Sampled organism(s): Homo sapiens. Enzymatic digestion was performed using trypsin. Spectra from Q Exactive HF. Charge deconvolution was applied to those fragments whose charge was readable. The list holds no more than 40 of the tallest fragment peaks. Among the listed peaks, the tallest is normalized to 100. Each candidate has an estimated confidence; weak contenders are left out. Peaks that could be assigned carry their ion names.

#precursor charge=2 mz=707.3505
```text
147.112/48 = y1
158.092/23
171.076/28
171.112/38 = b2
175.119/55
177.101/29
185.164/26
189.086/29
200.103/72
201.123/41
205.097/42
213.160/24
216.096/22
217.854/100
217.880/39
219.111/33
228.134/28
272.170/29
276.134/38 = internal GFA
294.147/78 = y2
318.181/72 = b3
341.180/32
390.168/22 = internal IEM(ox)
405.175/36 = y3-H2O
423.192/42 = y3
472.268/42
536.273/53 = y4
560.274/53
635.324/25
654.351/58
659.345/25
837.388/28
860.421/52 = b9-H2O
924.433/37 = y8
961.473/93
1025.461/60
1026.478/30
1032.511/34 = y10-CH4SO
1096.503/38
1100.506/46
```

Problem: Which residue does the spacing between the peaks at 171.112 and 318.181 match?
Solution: Between the peaks lies a gap of 147.069, matching phenylalanine (F), for which the residue mass is 147.068.

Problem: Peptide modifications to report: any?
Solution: Yes, as follows: oxidation on M12.

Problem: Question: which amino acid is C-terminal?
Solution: K (lysine).

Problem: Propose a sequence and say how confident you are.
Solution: LGFATSSDVIEM(ox)K
Assignment confidence: very strong

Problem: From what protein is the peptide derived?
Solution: Exosome RNA helicase MTR4 (MTREX, P42285), residues 861 to 873.